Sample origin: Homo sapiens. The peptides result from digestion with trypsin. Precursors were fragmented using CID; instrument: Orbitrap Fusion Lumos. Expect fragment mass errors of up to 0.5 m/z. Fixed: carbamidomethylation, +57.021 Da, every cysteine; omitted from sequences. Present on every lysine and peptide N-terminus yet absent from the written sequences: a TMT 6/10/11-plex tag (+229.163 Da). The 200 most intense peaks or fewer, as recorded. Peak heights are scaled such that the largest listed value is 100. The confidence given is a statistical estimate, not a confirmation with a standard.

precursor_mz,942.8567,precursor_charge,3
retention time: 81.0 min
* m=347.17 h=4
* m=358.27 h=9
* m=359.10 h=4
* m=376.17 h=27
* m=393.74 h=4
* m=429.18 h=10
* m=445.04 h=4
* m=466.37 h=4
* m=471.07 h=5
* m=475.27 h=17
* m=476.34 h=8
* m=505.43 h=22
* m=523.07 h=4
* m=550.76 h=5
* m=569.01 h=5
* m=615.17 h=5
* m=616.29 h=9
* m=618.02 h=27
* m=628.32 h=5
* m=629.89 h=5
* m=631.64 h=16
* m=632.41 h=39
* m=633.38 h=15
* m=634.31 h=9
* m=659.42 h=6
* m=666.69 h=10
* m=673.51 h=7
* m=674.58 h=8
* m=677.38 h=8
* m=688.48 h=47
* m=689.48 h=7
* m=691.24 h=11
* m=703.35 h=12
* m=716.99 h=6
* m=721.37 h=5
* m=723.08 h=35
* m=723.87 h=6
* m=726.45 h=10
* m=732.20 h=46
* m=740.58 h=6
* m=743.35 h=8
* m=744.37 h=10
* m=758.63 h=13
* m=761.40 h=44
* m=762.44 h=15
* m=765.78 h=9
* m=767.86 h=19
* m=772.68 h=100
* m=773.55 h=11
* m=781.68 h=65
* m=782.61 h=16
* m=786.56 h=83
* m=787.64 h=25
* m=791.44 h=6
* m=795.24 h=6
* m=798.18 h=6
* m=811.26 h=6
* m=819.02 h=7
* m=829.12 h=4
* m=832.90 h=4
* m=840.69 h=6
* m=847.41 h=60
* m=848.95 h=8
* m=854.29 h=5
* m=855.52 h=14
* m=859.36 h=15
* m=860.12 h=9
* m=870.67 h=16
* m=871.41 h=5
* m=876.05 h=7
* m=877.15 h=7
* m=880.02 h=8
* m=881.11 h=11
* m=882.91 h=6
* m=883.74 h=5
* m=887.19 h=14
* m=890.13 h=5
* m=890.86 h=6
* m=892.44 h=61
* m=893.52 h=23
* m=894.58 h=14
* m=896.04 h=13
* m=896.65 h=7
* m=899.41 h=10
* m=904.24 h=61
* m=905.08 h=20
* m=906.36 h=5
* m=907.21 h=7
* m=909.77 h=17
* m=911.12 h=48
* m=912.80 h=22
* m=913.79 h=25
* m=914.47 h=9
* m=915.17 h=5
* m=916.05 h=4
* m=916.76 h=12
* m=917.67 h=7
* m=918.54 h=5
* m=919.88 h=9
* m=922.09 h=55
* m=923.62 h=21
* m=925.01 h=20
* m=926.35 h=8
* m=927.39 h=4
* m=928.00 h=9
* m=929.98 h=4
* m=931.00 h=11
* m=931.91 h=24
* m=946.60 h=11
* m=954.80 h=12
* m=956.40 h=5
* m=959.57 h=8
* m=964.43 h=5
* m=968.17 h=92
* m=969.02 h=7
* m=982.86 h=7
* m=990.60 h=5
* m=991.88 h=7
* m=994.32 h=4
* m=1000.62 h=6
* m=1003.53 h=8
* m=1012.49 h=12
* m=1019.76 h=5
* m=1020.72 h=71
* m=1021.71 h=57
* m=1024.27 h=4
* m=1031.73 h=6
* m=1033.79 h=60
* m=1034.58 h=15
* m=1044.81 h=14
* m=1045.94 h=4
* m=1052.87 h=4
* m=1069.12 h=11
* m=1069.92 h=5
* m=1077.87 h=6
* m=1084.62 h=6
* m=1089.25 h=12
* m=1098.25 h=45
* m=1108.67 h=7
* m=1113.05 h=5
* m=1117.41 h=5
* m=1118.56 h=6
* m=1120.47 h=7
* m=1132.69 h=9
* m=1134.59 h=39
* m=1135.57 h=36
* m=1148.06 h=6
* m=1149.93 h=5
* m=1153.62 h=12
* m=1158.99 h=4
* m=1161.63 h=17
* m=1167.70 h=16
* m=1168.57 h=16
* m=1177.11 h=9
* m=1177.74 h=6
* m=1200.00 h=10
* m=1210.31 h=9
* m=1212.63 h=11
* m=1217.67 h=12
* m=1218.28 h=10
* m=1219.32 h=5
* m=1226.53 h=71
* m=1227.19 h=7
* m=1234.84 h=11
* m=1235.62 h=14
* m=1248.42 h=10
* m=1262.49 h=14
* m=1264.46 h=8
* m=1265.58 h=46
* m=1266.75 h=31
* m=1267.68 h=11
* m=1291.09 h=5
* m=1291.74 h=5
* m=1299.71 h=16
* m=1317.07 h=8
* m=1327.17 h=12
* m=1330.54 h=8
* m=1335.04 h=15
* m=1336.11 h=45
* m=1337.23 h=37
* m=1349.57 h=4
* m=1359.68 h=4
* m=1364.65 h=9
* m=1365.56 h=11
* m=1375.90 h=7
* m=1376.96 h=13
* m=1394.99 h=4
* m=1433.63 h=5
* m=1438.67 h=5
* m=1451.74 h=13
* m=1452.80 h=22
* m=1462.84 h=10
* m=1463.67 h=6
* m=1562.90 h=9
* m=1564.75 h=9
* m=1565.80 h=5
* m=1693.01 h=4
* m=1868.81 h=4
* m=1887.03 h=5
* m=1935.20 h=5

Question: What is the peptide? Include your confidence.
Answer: QAKPGPPQLSVMNQMQQEK (prob. 0.99)

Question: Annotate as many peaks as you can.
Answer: b1 or y1-H2O at 358.27 | y1 at 376.17 | b3++ at 393.74 | b2 at 429.18 | y2 at 505.43 | y3-NH3 at 616.29 | y3 at 633.38 | b9++ at 688.48 | b10-H2O++ at 723.08 | y10++ at 726.45 | b10++ at 732.20 | y4-H2O at 743.35 | y4-NH3 at 744.37 | y4 at 761.40 | y4 13C at 762.44 | b11-H2O++ at 772.68 | b11++ at 781.68 | b3 at 786.56 | b3 13C at 787.64 | y12++ or b12++ at 847.41 | a4 at 855.52 | y5 at 892.44 | y5 13C at 893.52 | b13++ at 904.24 | b14++ at 968.17 | b15++ at 1033.79 | y7 at 1134.59 | b17++ at 1161.63 | b18++ at 1226.53 | y18++ at 1235.62 | y8 at 1265.58 | y8 13C at 1266.75 | y9 at 1364.65 | b9 at 1375.90 | y10 at 1451.74 | b10 at 1462.84 | b10 13C at 1463.67 | y11 at 1564.75 | y11 13C at 1565.80 | b12 at 1693.01 | y14 at 1887.03 | b14 at 1935.20

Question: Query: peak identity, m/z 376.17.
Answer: The ion y1 accounts for m/z 376.17: the last residue (K), charge 1+.